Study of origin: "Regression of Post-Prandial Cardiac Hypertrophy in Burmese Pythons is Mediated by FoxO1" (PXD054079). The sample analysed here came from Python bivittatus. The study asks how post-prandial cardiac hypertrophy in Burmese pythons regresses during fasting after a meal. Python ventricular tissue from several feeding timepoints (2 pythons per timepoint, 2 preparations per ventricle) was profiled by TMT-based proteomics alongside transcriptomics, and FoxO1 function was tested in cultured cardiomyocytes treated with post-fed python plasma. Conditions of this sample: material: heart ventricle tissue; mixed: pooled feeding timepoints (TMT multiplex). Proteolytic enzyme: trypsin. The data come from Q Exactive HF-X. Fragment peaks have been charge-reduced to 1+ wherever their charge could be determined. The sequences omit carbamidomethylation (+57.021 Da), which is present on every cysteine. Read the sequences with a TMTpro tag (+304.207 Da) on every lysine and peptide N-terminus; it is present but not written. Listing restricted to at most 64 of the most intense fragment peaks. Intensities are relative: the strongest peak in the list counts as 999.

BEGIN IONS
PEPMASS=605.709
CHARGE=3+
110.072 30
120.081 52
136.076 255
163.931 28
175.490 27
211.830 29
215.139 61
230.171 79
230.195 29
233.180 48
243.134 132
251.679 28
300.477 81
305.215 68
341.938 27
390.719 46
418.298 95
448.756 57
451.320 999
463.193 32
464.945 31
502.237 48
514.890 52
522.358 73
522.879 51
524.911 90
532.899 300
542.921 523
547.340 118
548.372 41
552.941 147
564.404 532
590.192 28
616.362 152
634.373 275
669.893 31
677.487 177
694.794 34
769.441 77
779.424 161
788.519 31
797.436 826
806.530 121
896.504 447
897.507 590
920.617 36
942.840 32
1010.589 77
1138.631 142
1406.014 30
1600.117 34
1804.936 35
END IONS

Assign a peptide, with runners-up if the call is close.
* IESYVIELLK (99%)

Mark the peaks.
136.08	Imm-Y
215.14	int(IE-CO)
243.13	int(IE)
305.22	cleaved tag
418.30	b1
451.32	y1
547.34	b2
564.40	y2
616.36	b3-H2O
634.37	b3
677.49	y3
769.44	a4
779.42	b4-H2O
788.52	y4-H2O
797.44	b4
806.53	y4
896.50	b5
1138.63	b7